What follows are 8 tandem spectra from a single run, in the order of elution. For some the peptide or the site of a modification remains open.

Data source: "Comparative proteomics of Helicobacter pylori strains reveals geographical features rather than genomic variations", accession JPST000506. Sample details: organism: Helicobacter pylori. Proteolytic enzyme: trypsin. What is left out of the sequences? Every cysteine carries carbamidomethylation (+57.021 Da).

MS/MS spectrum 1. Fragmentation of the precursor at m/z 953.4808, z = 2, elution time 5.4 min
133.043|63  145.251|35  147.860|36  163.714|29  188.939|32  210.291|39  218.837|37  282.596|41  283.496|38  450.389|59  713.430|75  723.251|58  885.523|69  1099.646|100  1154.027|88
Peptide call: SACSQCITITAPLRAEK
ID confidence: 60%
Precursor neutral mass: 1904.947 Da
Matched peaks:
133.043|63[imm. C(cam)]  145.251|35[none]  147.860|36[none]  163.714|29[none]  188.939|32[none]  210.291|39[none]  218.837|37[none]  282.596|41[none]  283.496|38[none]  450.389|59[none]  713.430|75[y6]  723.251|58[none]  885.523|69[y8]  1099.646|100[y10]  1154.027|88[none]

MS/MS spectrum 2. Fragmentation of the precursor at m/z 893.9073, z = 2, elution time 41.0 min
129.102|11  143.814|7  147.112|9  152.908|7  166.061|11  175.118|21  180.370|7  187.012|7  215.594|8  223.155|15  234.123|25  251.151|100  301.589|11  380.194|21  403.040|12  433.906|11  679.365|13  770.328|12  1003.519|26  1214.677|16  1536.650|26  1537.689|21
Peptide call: LHEEDCPIDENFIR
ID confidence: 90%
Modifications: only the fixed ones; Monoisotopic mass: 1785.7992 Da; Intensity explained: 53%; Bonds covered: 4 of 13; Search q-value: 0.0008; Source protein: Replicative DNA helicase DnaB (dnaB, O25916); Precursor neutral mass: 1785.800 Da
Matched peaks:
129.102|11[none]  143.814|7[none]  147.112|9[none]  152.908|7[none]  166.061|11[none]  175.118|21[y1]  180.370|7[none]  187.012|7[none]  215.594|8[none]  223.155|15[a2]  234.123|25[none]  251.151|100[b2]  301.589|11[none]  380.194|21[b3]  403.040|12[none]  433.906|11[none]  679.365|13[none]  770.328|12[none]  1003.519|26[y8]  1214.677|16[none]  1536.650|26[y12]  1537.689|21[none]

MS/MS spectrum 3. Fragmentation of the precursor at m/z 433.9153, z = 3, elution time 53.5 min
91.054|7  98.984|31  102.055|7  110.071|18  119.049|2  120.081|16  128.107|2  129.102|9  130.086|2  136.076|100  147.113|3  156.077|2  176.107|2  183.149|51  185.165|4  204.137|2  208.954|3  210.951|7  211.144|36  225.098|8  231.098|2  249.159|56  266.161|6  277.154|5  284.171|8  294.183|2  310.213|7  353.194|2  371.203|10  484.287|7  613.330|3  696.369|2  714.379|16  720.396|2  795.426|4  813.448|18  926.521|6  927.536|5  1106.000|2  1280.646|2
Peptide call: YIPLVTEISHK
ID confidence: 50%
Alternative assignments: YIPIVTEISHK (prob. 50%)
Precursor neutral mass: 1298.724 Da
Matched peaks for the leading candidate:
91.054|7[none]  98.984|31[none]  102.055|7[imm. E]  110.071|18[imm. H]  119.049|2[none]  120.081|16[none]  128.107|2[none]  129.102|9[y1-H2O]  130.086|2[y1-NH3]  136.076|100[imm. Y]  147.113|3[y1]  156.077|2[none]  176.107|2[none]  183.149|51[int(IP-CO)]  185.165|4[none]  204.137|2[none]  208.954|3[none]  210.951|7[none]  211.144|36[int(IP)]  225.098|8[int(SH)]  231.098|2[int(TE)]  249.159|56[a2]  266.161|6[y2-H2O]  277.154|5[b2]  284.171|8[y2]  294.183|2[none]  310.213|7[int(PLV)]  353.194|2[y3-H2O]  371.203|10[y3]  484.287|7[y4]  613.330|3[y5]  696.369|2[y6-H2O]  714.379|16[y6]  720.396|2[none]  795.426|4[y7-H2O]  813.448|18[y7]  926.521|6[y8]  927.536|5[none]  1106.000|2[none]  1280.646|2[none]

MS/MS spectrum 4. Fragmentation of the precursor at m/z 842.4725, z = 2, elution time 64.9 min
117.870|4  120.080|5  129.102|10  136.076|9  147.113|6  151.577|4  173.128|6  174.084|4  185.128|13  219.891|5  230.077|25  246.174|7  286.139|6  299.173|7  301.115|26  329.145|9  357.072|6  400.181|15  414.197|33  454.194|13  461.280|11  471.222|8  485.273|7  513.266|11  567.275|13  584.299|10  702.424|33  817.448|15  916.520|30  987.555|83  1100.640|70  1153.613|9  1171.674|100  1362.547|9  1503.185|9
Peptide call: IANDVAIAVDQLGTRK
ID confidence: 99%
Modifications: none; Monoisotopic mass: 1682.9315 Da; Intensity explained: 85%; Bonds covered: 11 of 15; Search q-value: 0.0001; Source protein: Ribonucleoside-diphosphate reductase subunit alpha (nrdA, P55982); Precursor neutral mass: 1682.930 Da
Matched peaks:
117.870|4[none]  120.080|5[none]  129.102|10[y1-H2O]  136.076|9[none]  147.113|6[y1]  151.577|4[none]  173.128|6[none]  174.084|4[none]  185.128|13[b2]  219.891|5[none]  230.077|25[int(ND)]  246.174|7[none]  286.139|6[int(DVA)]  299.173|7[b3]  301.115|26[int(AND)]  329.145|9[int(NDV)]  357.072|6[none]  400.181|15[int(ANDV)]  414.197|33[b4]  454.194|13[none]  461.280|11[y4]  471.222|8[none]  485.273|7[y9-H2O++]  513.266|11[b5]  567.275|13[b6-NH3]  584.299|10[b6]  702.424|33[y6]  817.448|15[y7]  916.520|30[y8]  987.555|83[y9]  1100.640|70[y10]  1153.613|9[none]  1171.674|100[y11]  1362.547|9[none]  1503.185|9[none]

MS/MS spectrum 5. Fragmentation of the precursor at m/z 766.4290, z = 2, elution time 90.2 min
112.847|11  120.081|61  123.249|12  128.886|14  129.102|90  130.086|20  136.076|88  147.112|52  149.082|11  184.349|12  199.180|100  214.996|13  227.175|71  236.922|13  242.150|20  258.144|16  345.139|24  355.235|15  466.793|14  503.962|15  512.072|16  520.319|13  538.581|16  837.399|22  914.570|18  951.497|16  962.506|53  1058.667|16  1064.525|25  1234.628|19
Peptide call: ILAGLNLNYQGEVK
ID confidence: 90%
Modifications: none; Monoisotopic mass: 1530.8406 Da; Intensity explained: 59%; Bonds covered: 6 of 13; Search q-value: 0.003; Precursor neutral mass: 1530.843 Da
Matched peaks:
112.847|11[none]  120.081|61[none]  123.249|12[none]  128.886|14[none]  129.102|90[y1-H2O]  130.086|20[y1-NH3]  136.076|88[imm. Y]  147.112|52[y1]  149.082|11[none]  184.349|12[none]  199.180|100[a2]  214.996|13[none]  227.175|71[b2]  236.922|13[none]  242.150|20[int(LAG)]  258.144|16[none]  345.139|24[none]  355.235|15[b4]  466.793|14[none]  503.962|15[none]  512.072|16[none]  520.319|13[none]  538.581|16[none]  837.399|22[y7]  914.570|18[none]  951.497|16[none]  962.506|53[none]  1058.667|16[none]  1064.525|25[y9]  1234.628|19[y11]

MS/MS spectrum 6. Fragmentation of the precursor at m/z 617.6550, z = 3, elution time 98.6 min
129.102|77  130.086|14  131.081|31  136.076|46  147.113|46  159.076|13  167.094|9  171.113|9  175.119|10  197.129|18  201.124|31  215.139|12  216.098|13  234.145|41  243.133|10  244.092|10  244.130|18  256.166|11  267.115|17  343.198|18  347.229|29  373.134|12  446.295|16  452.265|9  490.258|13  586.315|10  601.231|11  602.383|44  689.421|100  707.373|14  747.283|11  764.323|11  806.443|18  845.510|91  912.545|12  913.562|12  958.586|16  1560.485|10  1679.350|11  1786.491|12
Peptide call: SANTFNEEIGVSGVVLSK
ID confidence: 99%
Modifications: none; Monoisotopic mass: 1849.9422 Da; Intensity explained: 73%; Bonds covered: 10 of 17; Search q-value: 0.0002; Source protein: Signal recognition particle protein (ffh, P56005); Precursor neutral mass: 1849.943 Da
Matched peaks:
129.102|77[y1-H2O]  130.086|14[y1-NH3]  131.081|31[a2]  136.076|46[none]  147.113|46[y1]  159.076|13[b2]  167.094|9[none]  171.113|9[int(IG)]  175.119|10[none]  197.129|18[none]  201.124|31[int(LS)]  215.139|12[y4-NH3++]  216.098|13[int(NT)]  234.145|41[y2]  243.133|10[int(EI)]  244.092|10[int(NE)]  244.130|18[int(GVS)]  256.166|11[int(GVV)]  267.115|17[none]  343.198|18[int(VSGV)]  347.229|29[y3]  373.134|12[int(NEE)]  446.295|16[y4]  452.265|9[none]  490.258|13[none]  586.315|10[none]  601.231|11[none]  602.383|44[y6]  689.421|100[y7]  707.373|14[none]  747.283|11[none]  764.323|11[b7]  806.443|18[none]  845.510|91[y9]  912.545|12[none]  913.562|12[none]  958.586|16[y10]  1560.485|10[none]  1679.350|11[none]  1786.491|12[none]

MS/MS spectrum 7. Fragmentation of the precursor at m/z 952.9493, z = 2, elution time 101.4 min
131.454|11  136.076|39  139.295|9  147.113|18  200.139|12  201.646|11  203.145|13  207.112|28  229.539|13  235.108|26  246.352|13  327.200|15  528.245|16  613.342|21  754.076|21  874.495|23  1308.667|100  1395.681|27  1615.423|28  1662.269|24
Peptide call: YAGSMSPSSYASEVEVLK
ID confidence: 90%
Modifications: none; Monoisotopic mass: 1903.8873 Da; Intensity explained: 50%; Bonds covered: 4 of 17; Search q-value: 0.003; Precursor neutral mass: 1903.884 Da
Matched peaks:
131.454|11[none]  136.076|39[imm. Y]  139.295|9[none]  147.113|18[y1]  200.139|12[none]  201.646|11[none]  203.145|13[none]  207.112|28[a2]  229.539|13[none]  235.108|26[b2]  246.352|13[none]  327.200|15[none]  528.245|16[none]  613.342|21[none]  754.076|21[none]  874.495|23[y8]  1308.667|100[y12]  1395.681|27[none]  1615.423|28[none]  1662.269|24[none]

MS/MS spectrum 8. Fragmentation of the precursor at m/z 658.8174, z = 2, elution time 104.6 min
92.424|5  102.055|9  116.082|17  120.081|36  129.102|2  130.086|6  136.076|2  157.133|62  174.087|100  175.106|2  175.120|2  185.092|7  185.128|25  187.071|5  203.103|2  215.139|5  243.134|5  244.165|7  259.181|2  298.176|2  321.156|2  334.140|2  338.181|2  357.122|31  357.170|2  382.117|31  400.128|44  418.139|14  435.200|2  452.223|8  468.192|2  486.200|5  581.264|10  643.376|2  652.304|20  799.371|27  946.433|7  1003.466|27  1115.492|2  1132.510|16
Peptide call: ALEGFFAENYR
ID confidence: 99%
Modifications: none; Monoisotopic mass: 1315.6197 Da; Intensity explained: 49%; Bonds covered: 9 of 10; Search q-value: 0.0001; Source protein: Fructose-1,6-bisphosphatase class 1 (fbp, O25936); Precursor neutral mass: 1315.620 Da
Matched peaks:
92.424|5[none]  102.055|9[imm. E]  116.082|17[none]  120.081|36[imm. F]  129.102|2[none]  130.086|6[none]  136.076|2[imm. Y]  157.133|62[a2]  174.087|100[none]  175.106|2[none]  175.120|2[y1]  185.092|7[none]  185.128|25[b2]  187.071|5[int(EG)]  203.103|2[none]  215.139|5[int(LE-CO)]  243.134|5[int(LE)]  244.165|7[none]  259.181|2[none]  298.176|2[none]  321.156|2[y2-NH3]  334.140|2[int(EGF)]  338.181|2[y2]  357.122|31[none]  357.170|2[none]  382.117|31[none]  400.128|44[none]  418.139|14[none]  435.200|2[y3-NH3]  452.223|8[y3]  468.192|2[none]  486.200|5[none]  581.264|10[y4]  643.376|2[none]  652.304|20[y5]  799.371|27[y6]  946.433|7[y7]  1003.466|27[y8]  1115.492|2[y9-NH3]  1132.510|16[y9]